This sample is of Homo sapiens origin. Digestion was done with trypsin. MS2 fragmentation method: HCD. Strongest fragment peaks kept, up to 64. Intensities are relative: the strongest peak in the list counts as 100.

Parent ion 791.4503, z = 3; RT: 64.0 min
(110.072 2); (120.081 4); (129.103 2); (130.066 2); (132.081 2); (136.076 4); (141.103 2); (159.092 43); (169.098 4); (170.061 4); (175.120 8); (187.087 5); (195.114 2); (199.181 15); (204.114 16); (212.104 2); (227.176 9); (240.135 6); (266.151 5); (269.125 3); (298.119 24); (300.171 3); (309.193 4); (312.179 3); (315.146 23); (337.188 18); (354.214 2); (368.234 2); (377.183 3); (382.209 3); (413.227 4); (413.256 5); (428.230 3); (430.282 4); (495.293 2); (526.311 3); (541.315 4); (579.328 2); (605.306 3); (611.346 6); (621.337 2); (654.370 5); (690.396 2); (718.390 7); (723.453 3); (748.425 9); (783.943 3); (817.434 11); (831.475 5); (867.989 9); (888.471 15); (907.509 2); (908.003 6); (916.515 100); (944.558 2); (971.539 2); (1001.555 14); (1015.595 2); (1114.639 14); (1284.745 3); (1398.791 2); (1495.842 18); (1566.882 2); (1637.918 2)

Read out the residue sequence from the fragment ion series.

The precursor sits at m/z 791.4503 with charge 3+, so the neutral mass is 2371.329 Da.

y-ion ladder, read starting at the C-terminus, from H2O plus a proton (19.018):
y1 175.120: +156.102 = R
y2 312.179: +137.059 = H
y3 413.227: +101.048 = T
y4 526.311: +113.084 = L/I
y5 654.370: +128.059 = Q
y6 817.434: +163.064 = Y
y7 888.471: +71.037 = A
y8 1001.555: +113.084 = L/I
y9 1114.639: +113.084 = L/I
y11 1284.745: +170.106 = possibly A + V, or G + L/I (order not shown)
y12 1398.791: +114.046 = N
y13 1495.842: +97.051 = P
y14 1566.882: +71.040 = A
y15 1637.918: +71.036 = A
Subtracting the last y ion from MH+: 734.42 = an unresolved gap

b ladder, read from the N-terminal end, beginning with a proton (1.007):
b2 227.176: +226.169 = a gap consistent with L/I + L/I
b3 413.256: +186.080 = W
b4 541.315: +128.059 = Q

From b 541.315, y 1637.918 and the neutral mass: 194.11 = a gap consistent with P + P

These singly charged ions give only part of the sequence: {226.169}WQ{194.11}AAPN{170.106}LLAYQLTHR. Each L may be isoleucine.

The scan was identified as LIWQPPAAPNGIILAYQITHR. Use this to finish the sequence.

LI weighs 226.168, for the gap of 226.169.
PP weighs 194.106, for the gap of 194.11.
GI weighs 170.106, for the gap of 170.106.
Its calculated mass is 2371.316 Da, and the precursor gives 2371.329.

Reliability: 99%
Identified fragments:
110.07	imm H
136.08	imm Y
141.10	PA-28 internal
159.09	imm W
169.10	PA internal
175.12	y1
195.11	PP internal
199.18	a2
212.10	PN internal
227.18	b2
240.14	PAA internal
266.15	PPA internal
269.13	PNG internal
300.17	IW internal
312.18	y2
315.15	WQ internal
337.19	PPAA internal
382.21	PNGI internal
413.23	y3
413.26	b3
428.23	IWQ internal
495.29	PNGII internal
526.31	y4
541.32	b4
621.34	b5-17
654.37	y5
718.39	b6-17
748.43	y13^2+
783.94	y14^2+
817.43	y6
867.99	y16^2+
888.47	y7
907.51	y17-18^2+
908.00	y17-17^2+
916.52	y17^2+
971.54	y18-18^2+
1001.56	y8
1114.64	y9
1284.75	y11
1398.79	y12
1495.84	y13
1566.88	y14
1637.92	y15